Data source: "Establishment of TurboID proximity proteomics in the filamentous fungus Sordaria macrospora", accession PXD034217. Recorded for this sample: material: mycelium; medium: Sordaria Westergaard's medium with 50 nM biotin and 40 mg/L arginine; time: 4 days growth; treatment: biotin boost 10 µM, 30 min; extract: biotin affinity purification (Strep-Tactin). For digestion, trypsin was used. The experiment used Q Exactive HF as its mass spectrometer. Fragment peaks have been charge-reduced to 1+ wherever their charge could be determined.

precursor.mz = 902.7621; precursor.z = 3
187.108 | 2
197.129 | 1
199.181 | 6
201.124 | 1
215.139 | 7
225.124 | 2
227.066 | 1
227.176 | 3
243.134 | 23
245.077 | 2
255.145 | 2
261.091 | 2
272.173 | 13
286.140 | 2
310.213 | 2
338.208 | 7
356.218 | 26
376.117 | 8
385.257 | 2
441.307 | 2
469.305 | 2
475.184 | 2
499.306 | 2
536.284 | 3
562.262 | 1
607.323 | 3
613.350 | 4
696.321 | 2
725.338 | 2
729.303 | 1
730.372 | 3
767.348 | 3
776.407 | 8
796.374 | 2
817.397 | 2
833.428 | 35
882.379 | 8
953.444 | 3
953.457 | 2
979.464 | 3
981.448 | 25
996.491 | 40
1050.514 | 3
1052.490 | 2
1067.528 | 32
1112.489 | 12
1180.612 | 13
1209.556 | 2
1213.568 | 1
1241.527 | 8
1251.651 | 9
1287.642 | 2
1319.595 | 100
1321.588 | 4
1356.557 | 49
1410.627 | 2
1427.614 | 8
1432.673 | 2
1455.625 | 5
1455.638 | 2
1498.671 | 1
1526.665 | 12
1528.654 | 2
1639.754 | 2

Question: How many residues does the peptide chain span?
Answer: The peptide has 24 residues.

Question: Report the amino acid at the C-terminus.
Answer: R, that is, arginine.

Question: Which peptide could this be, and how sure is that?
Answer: ADVLHAC[Carbamidomethyl]DVMEDVAIAYGYNNLPR 99%

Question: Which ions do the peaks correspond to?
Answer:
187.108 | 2 ?
197.129 | 1 ?
199.181 | 6 ?
201.124 | 1 ?
215.139 | 7 ?
225.124 | 2 ?
227.066 | 1 ED-H2O internal
227.176 | 3 ?
243.134 | 23 ?
245.077 | 2 ED internal
255.145 | 2 y2-NH3
261.091 | 2 ME internal
272.173 | 13 y2
286.140 | 2 b3
310.213 | 2 ?
338.208 | 7 ?
356.218 | 26 ?
376.117 | 8 MED internal
385.257 | 2 y3
441.307 | 2 ?
469.305 | 2 ?
475.184 | 2 DVME internal
499.306 | 2 ?
536.284 | 3 b5
562.262 | 1 ?
607.323 | 3 b6
613.350 | 4 ?
696.321 | 2 ?
725.338 | 2 ?
729.303 | 1 ?
730.372 | 3 ?
767.348 | 3 b7
776.407 | 8 y6
796.374 | 2 ?
817.397 | 2 ?
833.428 | 35 y7
882.379 | 8 b8
953.444 | 3 ?
953.457 | 2 a9
979.464 | 3 y8-NH3
981.448 | 25 b9
996.491 | 40 y8
1050.514 | 3 ?
1052.490 | 2 ?
1067.528 | 32 y9
1112.489 | 12 b10
1180.612 | 13 y10
1209.556 | 2 ?
1213.568 | 1 ?
1241.527 | 8 b11
1251.651 | 9 y11
1287.642 | 2 ?
1319.595 | 100 ?
1321.588 | 4 ?
1356.557 | 49 b12
1410.627 | 2 ?
1427.614 | 8 ?
1432.673 | 2 ?
1455.625 | 5 b13
1455.638 | 2 ?
1498.671 | 1 a14
1526.665 | 12 b14
1528.654 | 2 ?
1639.754 | 2 b15

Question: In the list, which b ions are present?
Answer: b3, b5, b6, b7, b8, b9, b10, b11, b12, b13, b14 and b15.

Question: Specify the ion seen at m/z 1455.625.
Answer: m/z 1455.625 = b13; the first 13 residues (ADVLHACDVMEDV), charge 1+.